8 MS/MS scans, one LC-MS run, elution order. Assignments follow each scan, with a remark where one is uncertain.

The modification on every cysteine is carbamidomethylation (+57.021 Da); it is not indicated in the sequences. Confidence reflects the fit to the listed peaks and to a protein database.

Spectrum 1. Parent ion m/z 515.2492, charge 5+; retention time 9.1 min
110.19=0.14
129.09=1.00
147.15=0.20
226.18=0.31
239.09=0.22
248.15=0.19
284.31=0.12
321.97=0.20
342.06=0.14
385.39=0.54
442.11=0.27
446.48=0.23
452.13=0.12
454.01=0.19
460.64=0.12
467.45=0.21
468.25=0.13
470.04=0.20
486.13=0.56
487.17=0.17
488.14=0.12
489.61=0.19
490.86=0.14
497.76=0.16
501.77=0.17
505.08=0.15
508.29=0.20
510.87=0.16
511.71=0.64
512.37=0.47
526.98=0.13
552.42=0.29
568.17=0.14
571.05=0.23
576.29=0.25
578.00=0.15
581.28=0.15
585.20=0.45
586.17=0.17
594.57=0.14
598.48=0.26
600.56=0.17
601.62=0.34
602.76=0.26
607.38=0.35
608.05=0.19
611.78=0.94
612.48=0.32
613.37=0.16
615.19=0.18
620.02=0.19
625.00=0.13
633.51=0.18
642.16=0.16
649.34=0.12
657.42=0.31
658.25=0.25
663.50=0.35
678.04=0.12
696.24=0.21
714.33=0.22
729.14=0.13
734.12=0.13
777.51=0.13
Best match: KPEDKGN[Deamidated]GESSKPKDEMEVTHTK
Probability correct: 0.55
Other candidates: anything else - 0.45
Observed mass: 2571.210 Da
Assigned peaks:
110.19=0.14 = immonium H
129.09=1.00 = y1-H2O+
147.15=0.20 = y1+
226.18=0.31 = b2+
239.09=0.22 = n/a
248.15=0.19 = y2+
284.31=0.12 = n/a
321.97=0.20 = n/a
342.06=0.14 = n/a
385.39=0.54 = y3+
442.11=0.27 = n/a
446.48=0.23 = n/a
452.13=0.12 = n/a
454.01=0.19 = n/a
460.64=0.12 = n/a
467.45=0.21 = n/a
468.25=0.13 = n/a
470.04=0.20 = n/a
486.13=0.56 = y4+
487.17=0.17 = y4+ iso1
488.14=0.12 = n/a
489.61=0.19 = n/a
490.86=0.14 = n/a
497.76=0.16 = n/a
501.77=0.17 = n/a
505.08=0.15 = n/a
508.29=0.20 = n/a
510.87=0.16 = n/a
511.71=0.64 = prec-H2O^5
512.37=0.47 = n/a
526.98=0.13 = n/a
552.42=0.29 = n/a
568.17=0.14 = n/a
571.05=0.23 = n/a
576.29=0.25 = n/a
578.00=0.15 = n/a
581.28=0.15 = b5-NH3+
585.20=0.45 = y5+
586.17=0.17 = y5+ iso1
594.57=0.14 = n/a
598.48=0.26 = n/a
600.56=0.17 = n/a
601.62=0.34 = y16+++
602.76=0.26 = n/a
607.38=0.35 = n/a
608.05=0.19 = n/a
611.78=0.94 = n/a
612.48=0.32 = n/a
613.37=0.16 = n/a
615.19=0.18 = n/a
620.02=0.19 = n/a
625.00=0.13 = n/a
633.51=0.18 = n/a
642.16=0.16 = n/a
649.34=0.12 = n/a
657.42=0.31 = n/a
658.25=0.25 = n/a
663.50=0.35 = b18+++
678.04=0.12 = n/a
696.24=0.21 = n/a
714.33=0.22 = y6+
729.14=0.13 = n/a
734.12=0.13 = n/a
777.51=0.13 = n/a

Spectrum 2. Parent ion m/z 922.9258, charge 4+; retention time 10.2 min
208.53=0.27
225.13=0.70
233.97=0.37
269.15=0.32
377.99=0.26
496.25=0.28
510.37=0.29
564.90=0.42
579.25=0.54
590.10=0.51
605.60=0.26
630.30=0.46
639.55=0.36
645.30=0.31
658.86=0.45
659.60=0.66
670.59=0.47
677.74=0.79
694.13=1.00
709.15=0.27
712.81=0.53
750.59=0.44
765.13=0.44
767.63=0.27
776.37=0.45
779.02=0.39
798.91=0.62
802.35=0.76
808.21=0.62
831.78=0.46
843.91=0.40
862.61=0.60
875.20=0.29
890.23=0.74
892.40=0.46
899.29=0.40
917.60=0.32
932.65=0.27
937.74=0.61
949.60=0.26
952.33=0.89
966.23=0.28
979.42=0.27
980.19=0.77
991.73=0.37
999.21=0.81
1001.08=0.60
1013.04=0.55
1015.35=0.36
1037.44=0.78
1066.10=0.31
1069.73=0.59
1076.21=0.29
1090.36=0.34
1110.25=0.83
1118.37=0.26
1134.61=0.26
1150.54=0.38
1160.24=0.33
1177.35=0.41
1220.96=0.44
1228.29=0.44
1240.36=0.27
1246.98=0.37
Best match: SHGGRPLSNLSSTSSSSHTQQQSSAAQSQAGGN[Deamidated]SGSSK
Probability correct: 0.35
Other candidates: SHGGRPLSN[Deamidated]LSSTSSSSHTQQQSSAAQSQAGGNSGSSK - 0.15; SHGGRPLSNLSSTSSSSHTQQ[Deamidated]QSSAAQSQAGGNSGSSK - 0.10; SHGGRPLSNLSSTSSSSHTQ[Deamidated]QQSSAAQSQAGGNSGSSK - 0.10; anything else - 0.30
Same sequence; the site is what is uncertain.
Observed mass: 3687.674 Da
Assigned peaks for the leading candidate:
208.53=0.27 = n/a
225.13=0.70 = b2+
233.97=0.37 = y2+
269.15=0.32 = n/a
377.99=0.26 = y4+
496.25=0.28 = n/a
510.37=0.29 = b10++
564.90=0.42 = n/a
579.25=0.54 = n/a
590.10=0.51 = n/a
605.60=0.26 = n/a
630.30=0.46 = n/a
639.55=0.36 = n/a
645.30=0.31 = n/a
658.86=0.45 = n/a
659.60=0.66 = n/a
670.59=0.47 = n/a
677.74=0.79 = n/a
694.13=1.00 = y8+
709.15=0.27 = n/a
712.81=0.53 = n/a
750.59=0.44 = n/a
765.13=0.44 = y9+
767.63=0.27 = n/a
776.37=0.45 = n/a
779.02=0.39 = n/a
798.91=0.62 = n/a
802.35=0.76 = n/a
808.21=0.62 = n/a
831.78=0.46 = n/a
843.91=0.40 = n/a
862.61=0.60 = n/a
875.20=0.29 = y10-H2O+
890.23=0.74 = n/a
892.40=0.46 = n/a
899.29=0.40 = n/a
917.60=0.32 = n/a
932.65=0.27 = b28+++ or b19-NH3++
937.74=0.61 = n/a
949.60=0.26 = n/a
952.33=0.89 = n/a
966.23=0.28 = n/a
979.42=0.27 = n/a
980.19=0.77 = y11+
991.73=0.37 = n/a
999.21=0.81 = b30+++
1001.08=0.60 = n/a
1013.04=0.55 = n/a
1015.35=0.36 = n/a
1037.44=0.78 = n/a
1066.10=0.31 = n/a
1069.73=0.59 = n/a
1076.21=0.29 = n/a
1090.36=0.34 = n/a
1110.25=0.83 = n/a
1118.37=0.26 = n/a
1134.61=0.26 = n/a
1150.54=0.38 = n/a
1160.24=0.33 = n/a
1177.35=0.41 = n/a
1220.96=0.44 = n/a
1228.29=0.44 = n/a
1240.36=0.27 = n/a
1246.98=0.37 = n/a

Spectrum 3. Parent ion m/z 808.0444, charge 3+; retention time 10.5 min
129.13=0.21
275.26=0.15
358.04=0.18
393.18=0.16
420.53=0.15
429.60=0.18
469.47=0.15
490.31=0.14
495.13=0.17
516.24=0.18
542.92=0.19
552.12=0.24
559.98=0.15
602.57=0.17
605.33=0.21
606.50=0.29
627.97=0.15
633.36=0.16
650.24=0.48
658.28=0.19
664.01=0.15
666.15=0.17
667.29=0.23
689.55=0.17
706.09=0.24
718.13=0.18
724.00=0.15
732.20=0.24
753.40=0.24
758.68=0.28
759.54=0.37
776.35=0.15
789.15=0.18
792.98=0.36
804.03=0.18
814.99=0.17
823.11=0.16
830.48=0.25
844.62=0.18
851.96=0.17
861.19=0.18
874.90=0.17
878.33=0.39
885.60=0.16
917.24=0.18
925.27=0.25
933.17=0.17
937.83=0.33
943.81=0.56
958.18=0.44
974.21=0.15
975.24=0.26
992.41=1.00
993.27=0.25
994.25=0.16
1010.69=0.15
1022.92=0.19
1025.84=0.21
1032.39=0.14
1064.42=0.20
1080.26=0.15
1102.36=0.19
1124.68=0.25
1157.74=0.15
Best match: SSTSTHTNTNANTINATTNTTNR
Probability correct: 0.85
Other candidates: anything else - 0.15
Observed mass: 2421.111 Da
Assigned peaks:
129.13=0.21 = n/a
275.26=0.15 = n/a
358.04=0.18 = n/a
393.18=0.16 = n/a
420.53=0.15 = n/a
429.60=0.18 = n/a
469.47=0.15 = n/a
490.31=0.14 = n/a
495.13=0.17 = n/a
516.24=0.18 = b10++
542.92=0.19 = n/a
552.12=0.24 = b11++
559.98=0.15 = n/a
602.57=0.17 = n/a
605.33=0.21 = y5+
606.50=0.29 = n/a
627.97=0.15 = n/a
633.36=0.16 = n/a
650.24=0.48 = b13-H2O++
658.28=0.19 = n/a
664.01=0.15 = n/a
666.15=0.17 = n/a
667.29=0.23 = n/a
689.55=0.17 = n/a
706.09=0.24 = n/a
718.13=0.18 = n/a
724.00=0.15 = n/a
732.20=0.24 = n/a
753.40=0.24 = y14++
758.68=0.28 = n/a
759.54=0.37 = n/a
776.35=0.15 = n/a
789.15=0.18 = n/a
792.98=0.36 = n/a
804.03=0.18 = y15++
814.99=0.17 = n/a
823.11=0.16 = n/a
830.48=0.25 = n/a
844.62=0.18 = n/a
851.96=0.17 = n/a
861.19=0.18 = n/a
874.90=0.17 = n/a
878.33=0.39 = y8+
885.60=0.16 = n/a
917.24=0.18 = b9+
925.27=0.25 = n/a
933.17=0.17 = n/a
937.83=0.33 = n/a
943.81=0.56 = n/a
958.18=0.44 = n/a
974.21=0.15 = n/a
975.24=0.26 = n/a
992.41=1.00 = y9+
993.27=0.25 = y9+ iso1
994.25=0.16 = n/a
1010.69=0.15 = n/a
1022.92=0.19 = n/a
1025.84=0.21 = n/a
1032.39=0.14 = n/a
1064.42=0.20 = n/a
1080.26=0.15 = n/a
1102.36=0.19 = b11+
1124.68=0.25 = y21++ or b22++
1157.74=0.15 = n/a

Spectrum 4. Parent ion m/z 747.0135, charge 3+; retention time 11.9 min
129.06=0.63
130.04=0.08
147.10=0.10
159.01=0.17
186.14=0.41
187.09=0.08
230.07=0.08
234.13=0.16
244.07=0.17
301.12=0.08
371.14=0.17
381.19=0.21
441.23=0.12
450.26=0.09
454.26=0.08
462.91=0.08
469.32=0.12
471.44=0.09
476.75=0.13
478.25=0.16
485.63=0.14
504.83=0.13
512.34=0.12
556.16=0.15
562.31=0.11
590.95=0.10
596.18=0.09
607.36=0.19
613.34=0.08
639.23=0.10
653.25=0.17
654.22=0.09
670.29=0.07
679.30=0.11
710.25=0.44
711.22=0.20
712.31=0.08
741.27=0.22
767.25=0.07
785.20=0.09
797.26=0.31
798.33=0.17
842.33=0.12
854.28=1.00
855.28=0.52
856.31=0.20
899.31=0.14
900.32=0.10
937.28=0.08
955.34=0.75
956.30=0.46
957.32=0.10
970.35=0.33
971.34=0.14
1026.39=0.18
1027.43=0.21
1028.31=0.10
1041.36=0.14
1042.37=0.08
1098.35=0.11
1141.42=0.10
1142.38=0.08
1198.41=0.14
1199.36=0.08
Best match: GKPSADGGATGAAGN[Deamidated]ATGSGGSQFSK
Probability correct: 0.95
Other candidates: none
Source protein: Protein asunder (Asun, Q9VEX5) | Protein positions: 33-58 | Observed mass: 2238.019 Da
Assigned peaks:
129.06=0.63 = y1-H2O+
130.04=0.08 = n/a
147.10=0.10 = y1+
159.01=0.17 = n/a
186.14=0.41 = n/a
187.09=0.08 = n/a
230.07=0.08 = n/a
234.13=0.16 = y2+
244.07=0.17 = n/a
301.12=0.08 = n/a
371.14=0.17 = b9++
381.19=0.21 = y3+
441.23=0.12 = b5+
450.26=0.09 = b11++
454.26=0.08 = n/a
462.91=0.08 = n/a
469.32=0.12 = n/a
471.44=0.09 = n/a
476.75=0.13 = n/a
478.25=0.16 = y10++
485.63=0.14 = b12++
504.83=0.13 = n/a
512.34=0.12 = b13-H2O++
556.16=0.15 = b6+
562.31=0.11 = n/a
590.95=0.10 = n/a
596.18=0.09 = y5+
607.36=0.19 = b15++
613.34=0.08 = b7+
639.23=0.10 = n/a
653.25=0.17 = y6+
654.22=0.09 = y6+ iso1
670.29=0.07 = b8+
679.30=0.11 = n/a
710.25=0.44 = y7+
711.22=0.20 = y7+ iso1
712.31=0.08 = n/a
741.27=0.22 = b9+
767.25=0.07 = n/a
785.20=0.09 = n/a
797.26=0.31 = y8+
798.33=0.17 = y8+ iso1
842.33=0.12 = b10+ or y20++
854.28=1.00 = y9+
855.28=0.52 = y9+ iso1
856.31=0.20 = n/a
899.31=0.14 = b11+
900.32=0.10 = n/a
937.28=0.08 = y10-H2O+
955.34=0.75 = y10+
956.30=0.46 = y10+ iso1
957.32=0.10 = n/a
970.35=0.33 = b12+
971.34=0.14 = b12+ iso1
1026.39=0.18 = y11+
1027.43=0.21 = y24++
1028.31=0.10 = n/a
1041.36=0.14 = b13+
1042.37=0.08 = b13+ iso1
1098.35=0.11 = b14+
1141.42=0.10 = y12+
1142.38=0.08 = y12+ iso1
1198.41=0.14 = y13+
1199.36=0.08 = y13+ iso1

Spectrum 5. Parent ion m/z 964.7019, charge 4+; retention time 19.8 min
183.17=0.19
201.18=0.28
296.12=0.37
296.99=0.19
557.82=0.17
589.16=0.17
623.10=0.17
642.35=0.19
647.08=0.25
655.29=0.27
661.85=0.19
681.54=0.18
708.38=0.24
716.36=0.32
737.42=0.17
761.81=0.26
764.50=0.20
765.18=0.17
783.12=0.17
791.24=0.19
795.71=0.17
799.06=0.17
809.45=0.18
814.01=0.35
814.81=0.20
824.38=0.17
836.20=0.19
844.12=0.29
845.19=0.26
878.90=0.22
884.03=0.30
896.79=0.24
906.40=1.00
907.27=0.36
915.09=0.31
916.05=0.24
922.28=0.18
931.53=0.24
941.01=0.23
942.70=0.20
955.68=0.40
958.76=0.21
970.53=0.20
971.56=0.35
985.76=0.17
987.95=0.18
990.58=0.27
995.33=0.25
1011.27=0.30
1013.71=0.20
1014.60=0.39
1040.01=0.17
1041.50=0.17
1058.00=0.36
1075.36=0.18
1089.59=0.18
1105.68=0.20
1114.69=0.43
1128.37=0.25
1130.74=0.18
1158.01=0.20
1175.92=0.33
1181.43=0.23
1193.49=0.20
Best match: VTLSGEAHTDPNACSSNSSQGQVLASQSHLELSEGTR as its M+1 isotope
Probability correct: 0.95
Other candidates: none
Observed mass: 3854.778 Da (M+1 peak)
Assigned peaks:
183.17=0.19 = n/a
201.18=0.28 = n/a
296.12=0.37 = b3-H2O+
296.99=0.19 = n/a
557.82=0.17 = n/a
589.16=0.17 = n/a
623.10=0.17 = n/a
642.35=0.19 = n/a
647.08=0.25 = n/a
655.29=0.27 = n/a
661.85=0.19 = n/a
681.54=0.18 = n/a
708.38=0.24 = n/a
716.36=0.32 = n/a
737.42=0.17 = n/a
761.81=0.26 = n/a
764.50=0.20 = y14++
765.18=0.17 = n/a
783.12=0.17 = n/a
791.24=0.19 = y7+
795.71=0.17 = n/a
799.06=0.17 = n/a
809.45=0.18 = n/a
814.01=0.35 = y15++ or b16++
814.81=0.20 = n/a
824.38=0.17 = n/a
836.20=0.19 = n/a
844.12=0.29 = n/a
845.19=0.26 = n/a
878.90=0.22 = n/a
884.03=0.30 = n/a
896.79=0.24 = n/a
906.40=1.00 = n/a
907.27=0.36 = n/a
915.09=0.31 = b18++
916.05=0.24 = n/a
922.28=0.18 = n/a
931.53=0.24 = n/a
941.01=0.23 = n/a
942.70=0.20 = n/a
955.68=0.40 = n/a
958.76=0.21 = b19++
970.53=0.20 = y18++
971.56=0.35 = n/a
985.76=0.17 = n/a
987.95=0.18 = n/a
990.58=0.27 = n/a
995.33=0.25 = n/a
1011.27=0.30 = b10+
1013.71=0.20 = n/a
1014.60=0.39 = n/a
1040.01=0.17 = n/a
1041.50=0.17 = y9+
1058.00=0.36 = y20++
1075.36=0.18 = n/a
1089.59=0.18 = n/a
1105.68=0.20 = n/a
1114.69=0.43 = y21++ or b22++
1128.37=0.25 = y10+
1130.74=0.18 = n/a
1158.01=0.20 = y22++
1175.92=0.33 = n/a
1181.43=0.23 = n/a
1193.49=0.20 = n/a

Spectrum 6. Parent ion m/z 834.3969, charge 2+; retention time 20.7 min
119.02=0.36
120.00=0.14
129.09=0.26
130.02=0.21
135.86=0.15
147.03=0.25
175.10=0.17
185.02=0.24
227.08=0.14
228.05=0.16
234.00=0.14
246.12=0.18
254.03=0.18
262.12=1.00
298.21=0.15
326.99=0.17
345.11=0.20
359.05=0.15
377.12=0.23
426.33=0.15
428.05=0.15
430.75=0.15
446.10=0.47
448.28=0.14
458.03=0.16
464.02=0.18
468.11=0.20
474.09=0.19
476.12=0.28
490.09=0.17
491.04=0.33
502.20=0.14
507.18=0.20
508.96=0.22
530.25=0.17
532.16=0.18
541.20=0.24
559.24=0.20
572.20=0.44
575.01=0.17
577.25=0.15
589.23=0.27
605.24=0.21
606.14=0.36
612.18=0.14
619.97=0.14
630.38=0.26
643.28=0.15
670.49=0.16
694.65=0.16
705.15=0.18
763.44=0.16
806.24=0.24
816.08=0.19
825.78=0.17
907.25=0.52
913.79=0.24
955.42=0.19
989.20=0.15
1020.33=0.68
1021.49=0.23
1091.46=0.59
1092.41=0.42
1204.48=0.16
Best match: TCTTLALTTVDNN[Deamidated]DK
Probability correct: 0.85
Other candidates: anything else - 0.15
Source protein: Large ribosomal subunit protein eL8 (RpL7A, P46223) | Protein positions: 203-217 | Observed mass: 1666.779 Da
Assigned peaks:
119.02=0.36 = n/a
120.00=0.14 = n/a
129.09=0.26 = y1-H2O+
130.02=0.21 = n/a
135.86=0.15 = n/a
147.03=0.25 = y1+
175.10=0.17 = n/a
185.02=0.24 = n/a
227.08=0.14 = n/a
228.05=0.16 = n/a
234.00=0.14 = a2+
246.12=0.18 = n/a
254.03=0.18 = n/a
262.12=1.00 = y2+
298.21=0.15 = n/a
326.99=0.17 = n/a
345.11=0.20 = b3-H2O+
359.05=0.15 = y3-H2O+
377.12=0.23 = y3+
426.33=0.15 = n/a
428.05=0.15 = n/a
430.75=0.15 = n/a
446.10=0.47 = b4-H2O+
448.28=0.14 = n/a
458.03=0.16 = n/a
464.02=0.18 = b4+
468.11=0.20 = n/a
474.09=0.19 = y4-NH3+
476.12=0.28 = n/a
490.09=0.17 = n/a
491.04=0.33 = y4+
502.20=0.14 = n/a
507.18=0.20 = n/a
508.96=0.22 = n/a
530.25=0.17 = n/a
532.16=0.18 = n/a
541.20=0.24 = n/a
559.24=0.20 = b5-H2O+
572.20=0.44 = n/a
575.01=0.17 = n/a
577.25=0.15 = b5+
589.23=0.27 = n/a
605.24=0.21 = n/a
606.14=0.36 = y5+
612.18=0.14 = n/a
619.97=0.14 = n/a
630.38=0.26 = n/a
643.28=0.15 = n/a
670.49=0.16 = n/a
694.65=0.16 = n/a
705.15=0.18 = y6+
763.44=0.16 = n/a
806.24=0.24 = y7+
816.08=0.19 = n/a
825.78=0.17 = n/a
907.25=0.52 = y8+
913.79=0.24 = n/a
955.42=0.19 = n/a
989.20=0.15 = n/a
1020.33=0.68 = y9+
1021.49=0.23 = y9+ iso1
1091.46=0.59 = y10+
1092.41=0.42 = y10+ iso1
1204.48=0.16 = y11+

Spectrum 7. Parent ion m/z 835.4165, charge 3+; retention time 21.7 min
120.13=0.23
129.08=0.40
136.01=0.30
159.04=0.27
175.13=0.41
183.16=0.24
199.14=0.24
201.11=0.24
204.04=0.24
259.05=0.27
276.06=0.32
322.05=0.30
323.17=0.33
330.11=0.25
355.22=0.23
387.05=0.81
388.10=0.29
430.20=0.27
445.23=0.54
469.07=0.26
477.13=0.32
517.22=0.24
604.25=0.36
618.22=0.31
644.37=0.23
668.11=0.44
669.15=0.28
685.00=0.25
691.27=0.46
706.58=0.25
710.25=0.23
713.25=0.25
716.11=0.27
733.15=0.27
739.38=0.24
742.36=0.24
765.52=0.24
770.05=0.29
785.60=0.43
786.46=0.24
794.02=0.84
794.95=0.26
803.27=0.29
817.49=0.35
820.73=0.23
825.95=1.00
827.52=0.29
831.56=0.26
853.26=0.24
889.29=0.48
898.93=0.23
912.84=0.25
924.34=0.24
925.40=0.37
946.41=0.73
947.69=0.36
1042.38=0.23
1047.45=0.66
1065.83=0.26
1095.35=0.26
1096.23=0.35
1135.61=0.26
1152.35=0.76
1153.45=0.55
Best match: TKENFPALGGGN[Deamidated]GGGVTGPTSSSIAAR
Probability correct: 0.75
Other candidates: TKEN[Deamidated]FPALGGGNGGGVTGPTSSSIAAR - 0.10
Observed mass: 2503.228 Da
Assigned peaks for the leading candidate:
120.13=0.23 = immonium F
129.08=0.40 = n/a
136.01=0.30 = n/a
159.04=0.27 = y3++
175.13=0.41 = y1+
183.16=0.24 = n/a
199.14=0.24 = n/a
201.11=0.24 = n/a
204.04=0.24 = n/a
259.05=0.27 = y5++
276.06=0.32 = n/a
322.05=0.30 = n/a
323.17=0.33 = n/a
330.11=0.25 = n/a
355.22=0.23 = n/a
387.05=0.81 = n/a
388.10=0.29 = n/a
430.20=0.27 = y4+
445.23=0.54 = n/a
469.07=0.26 = n/a
477.13=0.32 = n/a
517.22=0.24 = y5+
604.25=0.36 = y6+
618.22=0.31 = n/a
644.37=0.23 = n/a
668.11=0.44 = n/a
669.15=0.28 = n/a
685.00=0.25 = n/a
691.27=0.46 = y7+
706.58=0.25 = n/a
710.25=0.23 = n/a
713.25=0.25 = n/a
716.11=0.27 = n/a
733.15=0.27 = n/a
739.38=0.24 = n/a
742.36=0.24 = n/a
765.52=0.24 = n/a
770.05=0.29 = n/a
785.60=0.43 = n/a
786.46=0.24 = n/a
794.02=0.84 = n/a
794.95=0.26 = n/a
803.27=0.29 = n/a
817.49=0.35 = n/a
820.73=0.23 = n/a
825.95=1.00 = n/a
827.52=0.29 = n/a
831.56=0.26 = n/a
853.26=0.24 = n/a
889.29=0.48 = y9+
898.93=0.23 = n/a
912.84=0.25 = n/a
924.34=0.24 = n/a
925.40=0.37 = n/a
946.41=0.73 = y10+
947.69=0.36 = n/a
1042.38=0.23 = n/a
1047.45=0.66 = y11+
1065.83=0.26 = n/a
1095.35=0.26 = n/a
1096.23=0.35 = n/a
1135.61=0.26 = n/a
1152.35=0.76 = n/a
1153.45=0.55 = n/a

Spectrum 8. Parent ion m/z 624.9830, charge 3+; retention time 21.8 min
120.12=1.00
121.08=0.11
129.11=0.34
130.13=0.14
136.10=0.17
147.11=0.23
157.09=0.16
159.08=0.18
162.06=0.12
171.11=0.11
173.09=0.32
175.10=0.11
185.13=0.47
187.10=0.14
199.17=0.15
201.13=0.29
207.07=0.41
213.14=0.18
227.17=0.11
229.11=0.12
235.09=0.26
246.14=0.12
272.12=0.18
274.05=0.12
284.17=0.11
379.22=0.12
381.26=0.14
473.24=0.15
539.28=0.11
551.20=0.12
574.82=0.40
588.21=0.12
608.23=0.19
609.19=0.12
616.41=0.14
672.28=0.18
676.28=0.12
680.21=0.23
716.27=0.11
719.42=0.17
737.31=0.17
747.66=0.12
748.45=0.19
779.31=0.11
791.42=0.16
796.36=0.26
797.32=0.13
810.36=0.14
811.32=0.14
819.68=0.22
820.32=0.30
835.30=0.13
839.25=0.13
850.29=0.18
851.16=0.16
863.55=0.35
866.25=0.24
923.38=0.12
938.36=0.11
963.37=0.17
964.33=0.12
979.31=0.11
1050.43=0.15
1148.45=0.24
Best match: KYAEAESALISTGFADAK as its M+1 isotope
Probability correct: 0.60
Other candidates: anything else - 0.40
Observed mass: 1871.927 Da (M+1 peak)
Assigned peaks:
120.12=1.00 = immonium F
121.08=0.11 = n/a
129.11=0.34 = y1-H2O+
130.13=0.14 = n/a
136.10=0.17 = immonium Y
147.11=0.23 = y1+
157.09=0.16 = n/a
159.08=0.18 = n/a
162.06=0.12 = n/a
171.11=0.11 = n/a
173.09=0.32 = n/a
175.10=0.11 = n/a
185.13=0.47 = n/a
187.10=0.14 = n/a
199.17=0.15 = n/a
201.13=0.29 = y2-NH3+
207.07=0.41 = n/a
213.14=0.18 = n/a
227.17=0.11 = n/a
229.11=0.12 = n/a
235.09=0.26 = n/a
246.14=0.12 = n/a
272.12=0.18 = n/a
274.05=0.12 = b2-H2O+
284.17=0.11 = n/a
379.22=0.12 = n/a
381.26=0.14 = n/a
473.24=0.15 = b9-H2O++
539.28=0.11 = n/a
551.20=0.12 = y5+
574.82=0.40 = n/a
588.21=0.12 = n/a
608.23=0.19 = y6+
609.19=0.12 = n/a
616.41=0.14 = n/a
672.28=0.18 = n/a
676.28=0.12 = n/a
680.21=0.23 = n/a
716.27=0.11 = n/a
719.42=0.17 = n/a
737.31=0.17 = n/a
747.66=0.12 = n/a
748.45=0.19 = n/a
779.31=0.11 = b7+
791.42=0.16 = n/a
796.36=0.26 = y8+
797.32=0.13 = y8+ iso1
810.36=0.14 = n/a
811.32=0.14 = n/a
819.68=0.22 = n/a
820.32=0.30 = n/a
835.30=0.13 = n/a
839.25=0.13 = n/a
850.29=0.18 = b8+
851.16=0.16 = n/a
863.55=0.35 = b17++
866.25=0.24 = n/a
923.38=0.12 = n/a
938.36=0.11 = n/a
963.37=0.17 = b9+
964.33=0.12 = b9+ iso1
979.31=0.11 = n/a
1050.43=0.15 = n/a
1148.45=0.24 = n/a

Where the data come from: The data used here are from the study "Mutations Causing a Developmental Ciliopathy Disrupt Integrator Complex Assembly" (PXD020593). Species listed for the study: Drosophila melanogaster and Homo sapiens. Cleaved with trypsin. Instrument = Orbitrap Fusion. MS2 resolution: low (0.5 m/z tolerance).